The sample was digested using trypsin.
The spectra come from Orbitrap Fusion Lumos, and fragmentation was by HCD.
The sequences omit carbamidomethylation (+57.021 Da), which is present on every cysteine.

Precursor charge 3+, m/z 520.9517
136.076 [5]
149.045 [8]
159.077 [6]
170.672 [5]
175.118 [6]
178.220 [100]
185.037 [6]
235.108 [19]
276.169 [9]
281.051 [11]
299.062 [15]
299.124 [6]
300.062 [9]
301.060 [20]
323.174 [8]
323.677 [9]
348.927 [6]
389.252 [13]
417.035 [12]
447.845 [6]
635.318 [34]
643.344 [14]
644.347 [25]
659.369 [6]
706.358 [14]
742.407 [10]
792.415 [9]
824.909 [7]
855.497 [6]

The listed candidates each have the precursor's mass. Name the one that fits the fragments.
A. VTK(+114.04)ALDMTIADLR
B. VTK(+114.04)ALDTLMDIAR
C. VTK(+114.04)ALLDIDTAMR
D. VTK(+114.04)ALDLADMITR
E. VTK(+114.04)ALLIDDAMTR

Result: D, VTK(+114.04)ALDLADMITR. Count of matched b and y ions: 2 for A, 2 for B, 3 for C, 8 for D and 3 for E.

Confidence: 99%
Fragment assignments: 175.118 = y1 | 276.169 = y2 | 389.252 = y3 | 635.318 = y5 | 643.344 = b11++ | 706.358 = y6 | 742.407 = b6 | 855.497 = b7